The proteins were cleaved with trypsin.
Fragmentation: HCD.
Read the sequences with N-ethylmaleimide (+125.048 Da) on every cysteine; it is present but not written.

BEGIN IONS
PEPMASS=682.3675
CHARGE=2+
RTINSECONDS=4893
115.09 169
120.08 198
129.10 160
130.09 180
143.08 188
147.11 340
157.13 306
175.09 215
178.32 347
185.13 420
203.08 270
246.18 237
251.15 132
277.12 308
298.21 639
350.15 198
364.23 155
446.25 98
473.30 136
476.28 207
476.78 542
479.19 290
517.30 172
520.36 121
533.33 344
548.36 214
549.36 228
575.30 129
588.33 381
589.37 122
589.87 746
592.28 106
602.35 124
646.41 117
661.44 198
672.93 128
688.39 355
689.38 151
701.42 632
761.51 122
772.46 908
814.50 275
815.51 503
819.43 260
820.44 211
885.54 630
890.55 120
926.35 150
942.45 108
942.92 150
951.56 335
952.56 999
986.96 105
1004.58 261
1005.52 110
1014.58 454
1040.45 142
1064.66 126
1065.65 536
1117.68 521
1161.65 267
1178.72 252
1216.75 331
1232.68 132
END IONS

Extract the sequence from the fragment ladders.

At charge 2+, a precursor m/z of 682.3675 gives a neutral mass of 1362.720 Da.

Reading from the C-terminal end, the y series starts at water plus a proton (19.018):
y1 147.11: +128.09 = K
y2 246.18: +99.07 = V
y? 517.30: +271.12 = a gap that could be D + R
y? 588.33: +71.03 = A
y? 701.42: +113.09 = L/I
y? 772.46: +71.04 = A
y? 885.54: +113.08 = L/I
y? 1014.58: +129.04 = E
y? 1161.65: +147.07 = F
y? 1232.68: +71.03 = A
Beyond the last y ion, up to the whole peptide (MH+): 131.05 = M

b series | from N-terminus | start H+ (1.007):
b2 203.08: +202.07 = a gap that could be A + M, or D + S
b3 350.15: +147.07 = F
b4 479.19: +129.04 = E
b5 592.28: +113.09 = L/I

Combined: MAFELALA[271.12 Da]VK. These steps give only the mass of each gap. L stands for leucine or isoleucine, which have the same mass.

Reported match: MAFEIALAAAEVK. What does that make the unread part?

Gap 271.12 -> AAE (271.117)
The peptide's calculated mass is 1362.722 Da.

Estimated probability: 0.99
Matched peaks:
m/z 120.08: Imm-F
m/z 129.10: y1-H2O
m/z 130.09: y1-NH3
m/z 147.11: y1
m/z 175.09: a2
m/z 203.08: b2
m/z 246.18: y2
m/z 350.15: b3
m/z 479.19: b4
m/z 517.30: y5
m/z 588.33: y6
m/z 592.28: b5
m/z 701.42: y7
m/z 772.46: y8
m/z 885.54: y9
m/z 1014.58: y10
m/z 1161.65: y11
m/z 1232.68: y12
Apparently also in the isolation window: AIILHLVENLVK, charge 2, m/z 681.43; its peaks: b2 185.13, b3 298.21, y4 473.30, b5 548.36, y5 602.35, b6 661.44, y7 814.50, y8 951.56